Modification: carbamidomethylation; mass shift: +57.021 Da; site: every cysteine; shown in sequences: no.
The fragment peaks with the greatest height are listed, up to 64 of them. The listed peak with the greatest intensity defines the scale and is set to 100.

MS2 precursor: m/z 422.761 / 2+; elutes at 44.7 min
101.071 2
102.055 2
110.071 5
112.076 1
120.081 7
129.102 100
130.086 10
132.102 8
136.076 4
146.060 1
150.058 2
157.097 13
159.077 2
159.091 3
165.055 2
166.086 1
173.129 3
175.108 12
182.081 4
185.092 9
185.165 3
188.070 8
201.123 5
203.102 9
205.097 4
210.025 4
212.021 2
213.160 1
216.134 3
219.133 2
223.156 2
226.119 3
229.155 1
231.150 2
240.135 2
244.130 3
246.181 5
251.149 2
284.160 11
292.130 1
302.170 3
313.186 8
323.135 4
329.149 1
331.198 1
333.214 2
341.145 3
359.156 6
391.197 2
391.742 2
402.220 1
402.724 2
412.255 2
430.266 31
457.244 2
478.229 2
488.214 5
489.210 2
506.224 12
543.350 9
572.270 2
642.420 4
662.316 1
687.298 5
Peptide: TTVIPSKV
Chance of being right: 99%
Lower-ranked matches: -
Modifications: none
Formula: C38H69N9O12
Theoretical neutral mass: 843.5066 Da
Matched intensity: 28%
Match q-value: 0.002
Protein match: Vexin (VXN, Q8TAG6)
Residues: 17-24
Measured neutral mass: 843.507 Da
Termini: one end was not made by the enzyme
Order not shown by the fragments: K7-V8
Peak labels:
mz,ion
175.108,a2
185.092,b2-H2O
203.102,b2
229.155,y2-NH3
246.181,y2
284.160,b3-H2O
302.170,b3
313.186,PSK internal
333.214,y3
412.255,y4-H2O
430.266,y4
543.350,y5
642.420,y6

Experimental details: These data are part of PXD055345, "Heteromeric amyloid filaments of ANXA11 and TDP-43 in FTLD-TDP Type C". Organism of origin: Homo sapiens. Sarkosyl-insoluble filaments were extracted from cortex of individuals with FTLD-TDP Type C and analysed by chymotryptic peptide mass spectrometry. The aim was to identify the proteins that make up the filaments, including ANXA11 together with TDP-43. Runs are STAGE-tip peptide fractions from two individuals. The proteins had been digested by chymotrypsin. Mass spectrometer Q Exactive Plus, fragmentation HCD.